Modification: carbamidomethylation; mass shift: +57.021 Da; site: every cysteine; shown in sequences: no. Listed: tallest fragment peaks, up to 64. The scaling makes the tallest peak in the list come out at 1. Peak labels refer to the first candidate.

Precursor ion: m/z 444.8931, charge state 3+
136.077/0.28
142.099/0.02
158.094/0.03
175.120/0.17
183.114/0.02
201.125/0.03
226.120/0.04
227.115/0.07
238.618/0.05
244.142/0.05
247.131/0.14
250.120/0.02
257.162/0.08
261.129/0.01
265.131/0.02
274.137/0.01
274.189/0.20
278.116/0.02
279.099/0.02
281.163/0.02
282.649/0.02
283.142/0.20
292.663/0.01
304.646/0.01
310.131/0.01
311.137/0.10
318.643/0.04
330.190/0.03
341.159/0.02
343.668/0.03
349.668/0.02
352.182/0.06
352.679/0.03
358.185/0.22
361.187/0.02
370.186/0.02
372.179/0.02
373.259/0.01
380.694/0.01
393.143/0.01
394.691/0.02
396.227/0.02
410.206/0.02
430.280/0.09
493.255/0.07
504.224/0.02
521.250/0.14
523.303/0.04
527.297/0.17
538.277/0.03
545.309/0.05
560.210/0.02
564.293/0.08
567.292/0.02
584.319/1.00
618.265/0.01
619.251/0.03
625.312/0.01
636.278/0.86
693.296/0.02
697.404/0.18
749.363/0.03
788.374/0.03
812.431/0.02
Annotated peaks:
m/z 175.120: y1
m/z 274.189: y2
m/z 373.259: y3
m/z 430.280: y4
m/z 527.297: y5
m/z 584.319: y6
m/z 292.663: y6^2
m/z 697.404: y7
m/z 812.431: y8
m/z 244.142: b2
m/z 358.185: b3
m/z 521.250: b4
m/z 261.129: b4^2
m/z 636.278: b5
m/z 318.643: b5^2
m/z 749.363: b6
m/z 158.094: y1-NH3
m/z 257.162: y2-NH3
m/z 567.292: y6-NH3
m/z 227.115: b2-NH3
m/z 341.159: b3-NH3
m/z 504.224: b4-NH3
m/z 618.265: b5-H2O
m/z 619.251: b5-NH3
m/z 310.131: b5-NH3^2
m/z 788.374: b7-H2O
m/z 394.691: b7-H2O^2
m/z 330.190: a3
m/z 493.255: a4
m/z 250.120: NY-CO internal
m/z 278.116: NY internal
m/z 279.099: YD internal
m/z 311.137: GN(-nh3)GV internal
m/z 393.143: NYD internal
m/z 136.077: immonium Y
Peptide candidates:
- SRNYDLGN(-nh3)GVVR, probability 75%
Measured neutral mass: 1331.657 Da

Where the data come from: The sample under study is from Trichoplusia ni. Experimental condition: strain: High Five cells; material: purified recombinant human UBR4/KCMF1/CALM1 complex with copurified insect proteins; extract: HisTrap affinity and size-exclusion purification. The peptides come from proteins digested with trypsin. Instrument: Orbitrap Exploris 480, HCD.